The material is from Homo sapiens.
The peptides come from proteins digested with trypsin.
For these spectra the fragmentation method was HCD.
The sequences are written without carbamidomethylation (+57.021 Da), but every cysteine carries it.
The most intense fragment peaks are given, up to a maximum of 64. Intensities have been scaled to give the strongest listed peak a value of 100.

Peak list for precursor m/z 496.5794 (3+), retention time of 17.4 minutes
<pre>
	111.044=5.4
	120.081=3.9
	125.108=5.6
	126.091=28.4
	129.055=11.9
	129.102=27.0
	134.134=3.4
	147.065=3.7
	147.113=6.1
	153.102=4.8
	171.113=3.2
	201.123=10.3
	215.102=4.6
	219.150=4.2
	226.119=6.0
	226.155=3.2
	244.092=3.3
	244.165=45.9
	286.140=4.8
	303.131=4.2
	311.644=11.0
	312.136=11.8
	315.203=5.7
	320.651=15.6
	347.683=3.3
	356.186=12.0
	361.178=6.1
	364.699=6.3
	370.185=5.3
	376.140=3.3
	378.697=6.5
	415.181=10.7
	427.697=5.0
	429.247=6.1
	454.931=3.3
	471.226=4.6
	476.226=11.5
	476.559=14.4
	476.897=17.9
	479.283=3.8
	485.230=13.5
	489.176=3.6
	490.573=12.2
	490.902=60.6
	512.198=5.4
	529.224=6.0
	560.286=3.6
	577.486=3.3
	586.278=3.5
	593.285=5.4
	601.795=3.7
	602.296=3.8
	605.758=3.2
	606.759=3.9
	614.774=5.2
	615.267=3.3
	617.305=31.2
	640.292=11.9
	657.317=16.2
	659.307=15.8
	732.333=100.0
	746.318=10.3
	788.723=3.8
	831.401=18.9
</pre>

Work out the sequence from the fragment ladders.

Precursor (3+) at m/z 496.5794: neutral mass 1486.716 Da.

With water plus a proton (19.018) as the starting point, the y ladder from the C-terminus reads:
y1 147.113: +128.095 = K
y2 244.165: +97.052 = P
y3 315.203: +71.038 = A
y4 429.247: +114.044 = N
y5 560.286: +131.039 = M
y6 617.305: +57.019 = G
y7 732.333: +115.028 = D
y8 831.401: +99.068 = V
From the final y ion to the whole peptide (MH+): 656.32 = a stretch that the mass alone does not identify

b-ion series, N-terminus onward, starting at 1.007 (a proton):
b 171.113: +170.106 = maybe A + V, or G + L/I; order not shown
b 286.140: +115.027 = D
b 415.181: +129.041 = E
b 529.224: +114.043 = N
b 657.317: +128.093 = K

Putting the steps together: <gap 170.106>DENKVDGMNAPK. This is not a full sequence.

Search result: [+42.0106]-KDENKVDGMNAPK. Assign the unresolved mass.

- [+42.0106]-K: calculated 170.106, observed 170.106
Peptide mass: 1486.709 Da (calculated).

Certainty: very high, 99%
Peak annotations: 129.10 y1-H2O | 147.11 y1 | 171.11 b1 | 215.10 internal-VD | 226.16 y2-H2O | 244.09 internal-EN | 244.17 y2 | 286.14 b2 | 315.20 y3 | 320.65 b5-NH3++ | 370.19 b6-NH3++ | 378.70 b6++ | 415.18 b3 | 427.70 b7-NH3++ | 429.25 y4 | 490.57 parent-H2O+++ | 490.90 parent-NH3+++ | 512.20 b4-NH3 | 529.22 b4 | 560.29 y5 | 593.29 y11-NH3++ | 601.80 y11++ | 602.30 y11++ isotope | 617.31 y6 | 640.29 b5-NH3 | 657.32 b5 | 659.31 y12++ | 732.33 y7 | 831.40 y8